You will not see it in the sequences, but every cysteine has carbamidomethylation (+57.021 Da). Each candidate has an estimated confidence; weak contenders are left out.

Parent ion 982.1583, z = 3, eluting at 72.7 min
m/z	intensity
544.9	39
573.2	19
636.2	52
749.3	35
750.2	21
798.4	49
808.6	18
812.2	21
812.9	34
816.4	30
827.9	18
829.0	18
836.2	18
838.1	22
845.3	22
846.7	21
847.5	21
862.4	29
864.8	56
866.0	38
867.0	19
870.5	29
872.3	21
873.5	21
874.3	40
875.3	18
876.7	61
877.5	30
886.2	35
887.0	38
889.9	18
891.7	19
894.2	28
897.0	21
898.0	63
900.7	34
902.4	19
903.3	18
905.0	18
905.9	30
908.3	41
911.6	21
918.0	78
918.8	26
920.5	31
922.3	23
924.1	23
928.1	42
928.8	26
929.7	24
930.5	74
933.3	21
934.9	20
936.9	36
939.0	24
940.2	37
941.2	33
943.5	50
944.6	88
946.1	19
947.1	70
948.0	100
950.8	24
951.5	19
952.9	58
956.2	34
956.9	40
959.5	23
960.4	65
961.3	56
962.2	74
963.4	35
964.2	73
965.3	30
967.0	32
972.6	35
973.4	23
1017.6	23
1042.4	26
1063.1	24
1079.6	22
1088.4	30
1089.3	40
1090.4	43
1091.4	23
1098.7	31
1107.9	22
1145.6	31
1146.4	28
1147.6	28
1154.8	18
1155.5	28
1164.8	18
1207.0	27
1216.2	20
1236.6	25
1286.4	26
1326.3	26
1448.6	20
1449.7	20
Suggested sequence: unassigned

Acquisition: Protease: trypsin. Fragment ions were generated by CID. The fragment scans are low resolution (about ±0.5 m/z).